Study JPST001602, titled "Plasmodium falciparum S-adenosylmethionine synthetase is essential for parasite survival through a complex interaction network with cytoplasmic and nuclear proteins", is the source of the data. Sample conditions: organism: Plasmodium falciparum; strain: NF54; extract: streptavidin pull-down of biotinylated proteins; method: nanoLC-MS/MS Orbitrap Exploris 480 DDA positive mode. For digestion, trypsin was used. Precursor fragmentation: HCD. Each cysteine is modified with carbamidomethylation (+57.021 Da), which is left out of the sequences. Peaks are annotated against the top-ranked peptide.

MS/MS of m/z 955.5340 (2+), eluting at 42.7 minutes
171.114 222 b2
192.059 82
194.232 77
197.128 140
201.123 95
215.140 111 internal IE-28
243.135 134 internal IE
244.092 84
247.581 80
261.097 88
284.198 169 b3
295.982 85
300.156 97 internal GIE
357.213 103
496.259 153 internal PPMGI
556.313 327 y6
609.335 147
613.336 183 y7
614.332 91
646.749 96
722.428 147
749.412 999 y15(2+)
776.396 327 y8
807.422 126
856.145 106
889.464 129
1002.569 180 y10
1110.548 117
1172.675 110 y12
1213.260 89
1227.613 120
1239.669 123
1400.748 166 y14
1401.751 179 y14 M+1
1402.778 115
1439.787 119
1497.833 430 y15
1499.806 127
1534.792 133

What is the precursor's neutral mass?
Using (m/z − 1.00728) × 2, the mass is 1909.053 Da.

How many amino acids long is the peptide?
Its length is 19 residues.

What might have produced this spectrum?
IGIEPPMGILIYGPPGTGK [firm, 99%]

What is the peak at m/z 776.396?
m/z 776.396 is due to y8, that is, the last 8 residues (YGPPGTGK), charge 1+.